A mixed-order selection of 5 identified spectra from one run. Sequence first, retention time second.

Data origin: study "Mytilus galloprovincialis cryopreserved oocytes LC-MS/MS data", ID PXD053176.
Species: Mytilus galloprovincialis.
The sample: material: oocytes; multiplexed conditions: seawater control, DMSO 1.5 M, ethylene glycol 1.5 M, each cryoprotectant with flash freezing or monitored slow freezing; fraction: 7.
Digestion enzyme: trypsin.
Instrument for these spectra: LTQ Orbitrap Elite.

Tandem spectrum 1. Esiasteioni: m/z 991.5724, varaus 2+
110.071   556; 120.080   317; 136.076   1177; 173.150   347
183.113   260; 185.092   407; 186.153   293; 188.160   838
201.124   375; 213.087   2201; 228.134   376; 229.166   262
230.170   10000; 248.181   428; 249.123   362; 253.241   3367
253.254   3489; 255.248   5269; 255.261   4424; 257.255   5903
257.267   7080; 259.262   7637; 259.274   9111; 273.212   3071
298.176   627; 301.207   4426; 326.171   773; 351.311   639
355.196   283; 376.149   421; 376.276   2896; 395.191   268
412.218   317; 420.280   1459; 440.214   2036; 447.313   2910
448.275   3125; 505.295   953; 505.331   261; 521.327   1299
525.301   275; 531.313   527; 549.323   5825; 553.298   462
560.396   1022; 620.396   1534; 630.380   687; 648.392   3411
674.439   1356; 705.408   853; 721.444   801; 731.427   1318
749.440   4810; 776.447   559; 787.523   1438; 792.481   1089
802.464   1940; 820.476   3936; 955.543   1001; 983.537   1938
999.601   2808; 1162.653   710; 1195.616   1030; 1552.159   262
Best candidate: [TMT6plex]-AFTVTAYPDINIAK[TMT6plex] (very strong)
Assigned peaks:
ion	m/z
intact tag	230.17
b3	549.32
b5	749.44
b1	301.21
b6	820.48
b4	648.39
b2	448.28
a1	273.21
y2	447.31
y1	376.28
y7	999.60
int(PD)	213.09
int(PDIN)	440.21
b6-H2O	802.46
b7	983.54
a4	620.40
a2	420.28
y5	787.52
y4	674.44
b5-H2O	731.43
a3	521.33
immonium Y	136.08
a6	792.48
b9	1195.62
y3	560.40
a7	955.54
a5	721.44
int(PDI)	326.17
b4-H2O	630.38
b3-H2O	531.31
int(PDINI)	553.30
int(YPD)	376.15
int(PD-CO)	185.09
int(IN)	228.13
int(TV)	201.12
int(FT)	249.12
immonium F	120.08
int(TV-H2O)	183.11
Elution time: 148.4 minutes

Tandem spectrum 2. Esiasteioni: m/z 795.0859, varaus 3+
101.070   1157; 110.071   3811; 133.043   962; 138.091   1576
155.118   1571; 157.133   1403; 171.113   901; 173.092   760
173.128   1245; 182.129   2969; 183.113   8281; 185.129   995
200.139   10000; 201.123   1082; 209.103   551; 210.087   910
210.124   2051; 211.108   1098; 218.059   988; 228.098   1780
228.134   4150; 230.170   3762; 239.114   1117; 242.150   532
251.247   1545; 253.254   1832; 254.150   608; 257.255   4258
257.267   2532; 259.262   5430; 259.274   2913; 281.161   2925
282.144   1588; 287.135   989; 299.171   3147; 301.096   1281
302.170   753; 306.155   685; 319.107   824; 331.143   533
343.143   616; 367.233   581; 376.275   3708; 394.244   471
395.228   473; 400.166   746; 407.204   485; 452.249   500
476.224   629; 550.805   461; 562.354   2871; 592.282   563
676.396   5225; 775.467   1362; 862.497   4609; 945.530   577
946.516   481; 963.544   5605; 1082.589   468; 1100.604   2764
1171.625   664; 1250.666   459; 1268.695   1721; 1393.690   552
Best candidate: QVALGC[Carbamidomethyl]TVTANPAHTSVNWK[TMT6plex] (very strong)
Assigned peaks:
ion	m/z
a2	200.14
int(TV-H2O)	183.11
y6	963.54
y3	676.40
y5	862.50
b2	228.13
immonium H	110.07
intact tag	230.17
y1	376.28
b3	299.17
b3-H2O	281.16
y2	562.35
y7	1100.60
b2-H2O	210.12
y9	1268.70
b3-NH3	282.14
int(AL-CO)	157.13
y4	775.47
int(GC[Carbamidomethyl]T-H2O)	301.10
int(TV-CO)	173.13
a1	101.07
int(HT)	239.11
b2-NH3	211.11
int(TV)	201.12
int(AL)	185.13
int(TAN)	287.14
int(GC[Carbamidomethyl])	218.06
immonium C(cam)	133.04
int(VA)	171.11
int(GC[Carbamidomethyl]T)	319.11
int(TA)	173.09
int(TVT)	302.17
int(PAH)	306.16
y6-H2O	945.53
int(AH)	209.10
int(LGC[Carbamidomethyl])	331.14
int(ALG)	242.15
b5-NH3	452.25
int(PAHT)	407.20
y6-NH3	946.52
b4-NH3	395.23
b4-H2O	394.24
y7-H2O	1082.59
y7++	550.81
Elution time: 101.4 minutes

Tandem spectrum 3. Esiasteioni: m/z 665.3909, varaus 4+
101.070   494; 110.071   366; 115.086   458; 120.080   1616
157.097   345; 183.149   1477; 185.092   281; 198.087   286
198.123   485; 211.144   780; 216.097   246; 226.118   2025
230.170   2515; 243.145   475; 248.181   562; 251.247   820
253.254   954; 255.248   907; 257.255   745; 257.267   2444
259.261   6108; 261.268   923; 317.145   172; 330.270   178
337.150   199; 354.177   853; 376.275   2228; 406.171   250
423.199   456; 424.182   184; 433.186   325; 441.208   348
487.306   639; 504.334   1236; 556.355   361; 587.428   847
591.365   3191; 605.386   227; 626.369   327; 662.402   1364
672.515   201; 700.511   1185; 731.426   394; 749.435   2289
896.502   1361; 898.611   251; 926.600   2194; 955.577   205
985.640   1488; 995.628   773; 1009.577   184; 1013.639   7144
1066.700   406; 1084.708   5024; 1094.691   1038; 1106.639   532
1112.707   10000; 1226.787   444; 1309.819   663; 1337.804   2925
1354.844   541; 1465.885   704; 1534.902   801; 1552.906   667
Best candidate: [TMT6plex]-K[TMT6plex]LPESVPQQSPLFSASQK[TMT6plex] (very strong)
Assigned peaks:
ion	m/z
b6	1112.71
b5	1013.64
a6	1084.71
y3	591.37
intact tag	230.17
y5	749.44
y1	376.28
b4	926.60
int(PQ)	226.12
immonium F	120.08
a5	985.64
int(LP-CO)	183.15
y4	662.40
y6	896.50
y2	504.33
b2	700.51
b6-H2O	1094.69
int(PQQ)	354.18
b1	587.43
b10-H2O	1534.90
int(LP)	211.14
b5-H2O	995.63
b9	1465.89
b10	1552.91
y2-NH3	487.31
y8	1106.64
immonium Q	101.07
int(PQ-CO)	198.12
y5-H2O	731.43
int(PQQS)	441.21
int(SP-CO)	157.10
int(QS-H2O)	198.09
int(SP)	185.09
a4	898.61
int(QS)	216.10
b7++	605.39
a2	672.52
y7	1009.58
Elution time: 117.1 minutes

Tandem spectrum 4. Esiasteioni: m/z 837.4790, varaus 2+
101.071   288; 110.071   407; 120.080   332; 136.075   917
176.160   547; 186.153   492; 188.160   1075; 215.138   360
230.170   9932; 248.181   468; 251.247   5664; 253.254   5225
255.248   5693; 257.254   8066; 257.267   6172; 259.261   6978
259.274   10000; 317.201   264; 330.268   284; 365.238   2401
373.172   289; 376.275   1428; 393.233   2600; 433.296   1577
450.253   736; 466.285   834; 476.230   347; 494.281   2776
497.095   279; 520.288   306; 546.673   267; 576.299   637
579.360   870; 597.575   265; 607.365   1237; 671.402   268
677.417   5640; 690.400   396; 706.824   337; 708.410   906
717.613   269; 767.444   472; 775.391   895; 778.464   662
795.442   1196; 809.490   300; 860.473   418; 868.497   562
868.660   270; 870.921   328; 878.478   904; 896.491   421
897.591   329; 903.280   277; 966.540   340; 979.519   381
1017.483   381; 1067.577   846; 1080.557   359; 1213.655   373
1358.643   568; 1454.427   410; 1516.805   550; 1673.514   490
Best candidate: [TMT6plex]-YTLTSTTPFGK[TMT6plex] (very strong)
Assigned peaks:
ion	m/z
intact tag	230.17
y4	677.42
b2	494.28
b1	393.23
a1	365.24
y2	433.30
y1	376.28
b3	607.37
b5	795.44
immonium Y	136.08
b4	708.41
b6-H2O	878.48
a2	466.29
y5	778.46
a6	868.50
a5	767.44
b6	896.49
b4-H2O	690.40
b7-H2O	979.52
y7	966.54
immonium F	120.08
Elution time: 124.4 minutes

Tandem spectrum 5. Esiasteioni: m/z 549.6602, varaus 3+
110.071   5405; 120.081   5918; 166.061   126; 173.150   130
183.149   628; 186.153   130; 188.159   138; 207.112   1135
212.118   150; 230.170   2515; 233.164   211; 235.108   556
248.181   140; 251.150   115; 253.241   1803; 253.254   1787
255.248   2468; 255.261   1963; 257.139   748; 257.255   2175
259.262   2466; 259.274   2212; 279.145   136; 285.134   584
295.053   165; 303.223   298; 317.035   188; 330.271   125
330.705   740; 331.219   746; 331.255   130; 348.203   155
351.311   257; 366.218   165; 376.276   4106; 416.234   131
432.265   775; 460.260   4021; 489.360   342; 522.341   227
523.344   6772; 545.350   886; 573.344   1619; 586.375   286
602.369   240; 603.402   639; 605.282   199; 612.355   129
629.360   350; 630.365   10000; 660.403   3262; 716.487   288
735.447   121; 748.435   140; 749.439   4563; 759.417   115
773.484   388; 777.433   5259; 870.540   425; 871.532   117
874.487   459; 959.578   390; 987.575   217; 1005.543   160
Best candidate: [TMT6plex]-TEIGFPIHFK[TMT6plex] (very strong)
Assigned peaks:
ion	m/z
b4	630.37
y2	523.34
immonium F	120.08
immonium H	110.07
b5	777.43
a5	749.44
y1	376.28
b2	460.26
y3	660.40
intact tag	230.17
b3	573.34
a3	545.35
a2	432.27
int(HF-CO)	257.14
b1	331.22
y3++	330.71
int(HF)	285.13
b6	874.49
y5	870.54
a7	959.58
y4	773.48
a1	303.22
a4	602.37
b7	987.58
int(PIH)	348.20
b4-H2O	612.36
int(IH)	251.15
b5-H2O	759.42
Elution time: 131.6 minutes